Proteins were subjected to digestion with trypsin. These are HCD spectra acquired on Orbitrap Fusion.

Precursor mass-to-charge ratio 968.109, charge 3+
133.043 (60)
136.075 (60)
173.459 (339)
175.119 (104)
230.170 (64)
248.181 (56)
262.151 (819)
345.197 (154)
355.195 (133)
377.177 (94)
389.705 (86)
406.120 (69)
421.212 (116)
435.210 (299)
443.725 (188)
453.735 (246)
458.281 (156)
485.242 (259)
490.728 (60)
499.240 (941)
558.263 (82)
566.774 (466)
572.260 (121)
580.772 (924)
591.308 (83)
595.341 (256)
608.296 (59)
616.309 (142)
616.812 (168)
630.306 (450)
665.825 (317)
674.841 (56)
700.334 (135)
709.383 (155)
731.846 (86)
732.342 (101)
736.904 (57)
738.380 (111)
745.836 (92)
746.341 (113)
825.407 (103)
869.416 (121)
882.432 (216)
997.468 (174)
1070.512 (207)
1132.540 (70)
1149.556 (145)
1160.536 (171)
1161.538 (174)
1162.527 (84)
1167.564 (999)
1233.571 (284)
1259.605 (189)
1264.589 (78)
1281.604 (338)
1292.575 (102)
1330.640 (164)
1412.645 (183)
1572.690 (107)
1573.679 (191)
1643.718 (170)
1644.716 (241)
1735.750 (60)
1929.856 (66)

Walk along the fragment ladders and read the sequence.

The precursor appears at m/z 968.109 with charge 3+; its neutral mass is 2901.305 Da.

The y ions, taken from the C-terminus, build up from water plus a proton (19.018):
y1 175.119: +156.101 = R
y2 262.151: +87.032 = S
y3 377.177: +115.026 = D
y5 591.308: +214.131 = possibly L/I + T (order not shown)
y6 738.380: +147.072 = F
y7 825.407: +87.027 = S
y8 882.432: +57.025 = G
y10 1070.512: +188.080 = possibly G + M, or S + T (order not shown)
y11 1167.564: +97.052 = P
y12 1281.604: +114.040 = N
y13 1412.645: +131.041 = M
y14 1572.690: +160.045 = C(+57.02)
y15 1643.718: +71.028 = A
From the last y ion up to MH+: 1258.59 = an unresolved gap

b series | from N-terminus | start H+ (1.007):
b1 345.197: +344.190 = D with the terminal +229.16
b2 458.281: +113.084 = L/I
b3 595.341: +137.060 = H
b4 709.383: +114.042 = N
b5 869.416: +160.033 = C(+57.02)
b6 997.468: +128.052 = Q
b7 1160.536: +163.068 = Y
b8 1259.605: +99.069 = V
b9 1330.640: +71.035 = A
b ion 1735.750: +405.110 = an unresolved gap

Reading, N- to C-terminus: [TMT6plex]-DLHNC[Carbamidomethyl]QYVAC[Carbamidomethyl]MNP<gap 188.080>GSF<gap 214.131>DSR (unresolved stretches are given as masses). L is written for L/I.

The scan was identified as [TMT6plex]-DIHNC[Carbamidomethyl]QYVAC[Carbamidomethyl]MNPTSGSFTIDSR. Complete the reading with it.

- TS: calculated 188.080, observed 188.080
- TI: calculated 214.132, observed 214.131
Calculated mass 2901.305 Da; observed 2901.305 Da.

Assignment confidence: secure, 99%
Interpreted peaks: 175.12 is y1, 262.15 is y2, 377.18 is y3, 591.31 is y5, 738.38 is y6, 825.41 is y7, 882.43 is y8, 1070.51 is y10, 1167.56 is y11, 1281.60 is y12, 1412.65 is y13, 1572.69 is y14, 1643.72 is y15, 345.20 is b1, 458.28 is b2, 595.34 is b3, 709.38 is b4, 355.20 is b4 2+, 869.42 is b5, 435.21 is b5 2+, 997.47 is b6, 499.24 is b6 2+, 1160.54 is b7, 580.77 is b7 2+, 1259.61 is b8, 630.31 is b8 2+, 1330.64 is b9, 665.83 is b9 2+, 745.84 is b10 2+, 1735.75 is b12, 1149.56 is y11-H2O, 1264.59 is y12-NH3, 490.73 is b6-NH3 2+, 572.26 is b7-NH3 2+, 1132.54 is a7, 406.12 is internal-C[Carbamidomethyl]MN, 133.04 is imm(C(cam)), 136.08 is imm(Y), 230.17 is cleaved tag, 746.34 is b10 2+ iso1, 1161.54 is b7 iso1, 1644.72 is y15 iso1